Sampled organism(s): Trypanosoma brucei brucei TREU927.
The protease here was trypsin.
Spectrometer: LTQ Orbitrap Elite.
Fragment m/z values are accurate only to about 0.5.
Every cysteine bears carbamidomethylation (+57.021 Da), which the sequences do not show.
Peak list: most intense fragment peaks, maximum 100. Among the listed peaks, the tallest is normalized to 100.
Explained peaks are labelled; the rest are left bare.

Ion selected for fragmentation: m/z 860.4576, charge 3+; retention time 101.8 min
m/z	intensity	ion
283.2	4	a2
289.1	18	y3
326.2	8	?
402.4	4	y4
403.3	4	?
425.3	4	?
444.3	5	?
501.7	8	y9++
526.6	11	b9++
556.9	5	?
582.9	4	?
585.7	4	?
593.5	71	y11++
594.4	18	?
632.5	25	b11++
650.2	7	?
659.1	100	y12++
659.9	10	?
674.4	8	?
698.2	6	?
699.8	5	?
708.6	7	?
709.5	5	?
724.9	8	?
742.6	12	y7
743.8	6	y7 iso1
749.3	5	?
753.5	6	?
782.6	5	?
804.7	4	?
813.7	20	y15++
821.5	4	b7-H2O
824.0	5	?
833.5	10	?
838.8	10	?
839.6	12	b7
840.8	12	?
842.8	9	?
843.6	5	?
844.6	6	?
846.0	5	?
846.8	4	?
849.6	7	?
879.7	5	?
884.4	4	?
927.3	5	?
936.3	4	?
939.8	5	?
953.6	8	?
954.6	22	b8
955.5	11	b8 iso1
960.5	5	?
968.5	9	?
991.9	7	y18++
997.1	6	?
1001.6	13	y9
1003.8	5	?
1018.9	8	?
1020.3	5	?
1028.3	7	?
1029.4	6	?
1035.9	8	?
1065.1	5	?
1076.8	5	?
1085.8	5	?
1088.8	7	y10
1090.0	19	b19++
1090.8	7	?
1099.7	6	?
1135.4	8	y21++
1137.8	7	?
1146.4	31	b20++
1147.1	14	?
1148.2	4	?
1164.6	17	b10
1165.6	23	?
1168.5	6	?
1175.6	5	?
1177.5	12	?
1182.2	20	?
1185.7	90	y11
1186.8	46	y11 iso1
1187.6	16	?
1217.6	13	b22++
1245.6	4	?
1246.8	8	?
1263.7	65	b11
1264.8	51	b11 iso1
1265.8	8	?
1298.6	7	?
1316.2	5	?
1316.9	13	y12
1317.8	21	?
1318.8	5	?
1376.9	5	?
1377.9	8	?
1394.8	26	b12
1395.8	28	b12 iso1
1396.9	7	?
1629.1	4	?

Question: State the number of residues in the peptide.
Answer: Peptide length = 23 residues.

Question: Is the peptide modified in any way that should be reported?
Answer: No, none.

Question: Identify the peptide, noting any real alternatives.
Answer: YFSLSQLDPLVMPSCVVQLLAAK
Probability: 99%
Other contenders: none in contention

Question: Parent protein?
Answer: Uncharacterized protein (25N14.160, Q586K1), residues 602 to 624.

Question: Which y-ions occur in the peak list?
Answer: y3, y4, y7, y9, y10, y11, y12, y15, y18 and y21.